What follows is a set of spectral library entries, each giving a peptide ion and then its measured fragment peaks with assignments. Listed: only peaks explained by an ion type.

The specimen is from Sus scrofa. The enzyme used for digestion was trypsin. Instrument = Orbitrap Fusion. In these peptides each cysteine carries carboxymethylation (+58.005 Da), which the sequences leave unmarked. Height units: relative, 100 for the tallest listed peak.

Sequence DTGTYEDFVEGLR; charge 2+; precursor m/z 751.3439
136.075; 100 imm. Y
175.119; 38 y1
189.087; 63 a2
199.071; 32 b2-H2O
217.082; 55 b2
256.093; 55 b3-H2O
345.225; 66 y3
357.141; 54 b4-H2O
375.151; 42 b4
474.269; 61 y4
573.338; 42 y5
720.406; 56 y6
835.433; 73 y7
964.474; 75 y8
1127.539; 40 y9
Estimated confidence: 99%